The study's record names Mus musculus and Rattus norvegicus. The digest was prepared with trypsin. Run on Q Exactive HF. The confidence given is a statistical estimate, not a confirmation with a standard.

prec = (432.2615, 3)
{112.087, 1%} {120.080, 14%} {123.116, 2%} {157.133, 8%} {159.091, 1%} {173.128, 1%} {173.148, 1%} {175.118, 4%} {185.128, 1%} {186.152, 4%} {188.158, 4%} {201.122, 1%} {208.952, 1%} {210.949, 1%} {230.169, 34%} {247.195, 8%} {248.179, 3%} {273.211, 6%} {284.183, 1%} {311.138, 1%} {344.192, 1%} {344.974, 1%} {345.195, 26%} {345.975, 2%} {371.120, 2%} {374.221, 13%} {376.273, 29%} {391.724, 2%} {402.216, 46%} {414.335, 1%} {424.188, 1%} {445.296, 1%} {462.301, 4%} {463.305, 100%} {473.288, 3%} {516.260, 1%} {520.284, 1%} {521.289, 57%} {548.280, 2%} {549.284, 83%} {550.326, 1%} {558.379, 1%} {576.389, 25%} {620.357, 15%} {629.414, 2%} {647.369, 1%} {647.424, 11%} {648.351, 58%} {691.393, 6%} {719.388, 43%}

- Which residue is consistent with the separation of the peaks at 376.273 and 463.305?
  A gap of 87.032 fits serine (S), residue mass 87.032.

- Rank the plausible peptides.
  1. [TMT6plex]-DGFVALSK[TMT6plex] (99%)

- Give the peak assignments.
  120.08: immonium F
157.13: AL-28 internal
173.13: LS-28 internal
185.13: AL internal
201.12: LS internal
230.17: cleaved tag
345.20: b(1)
374.22: a(2)
376.27: y(1)
402.22: b(2)
445.30: y(2)-18
463.31: y(2)
521.29: a(3)
549.28: b(3)
558.38: y(3)-18
576.39: y(3)
620.36: a(4)
629.41: y(4)-18
647.42: y(4)
648.35: b(4)
691.39: a(5)
719.39: b(5)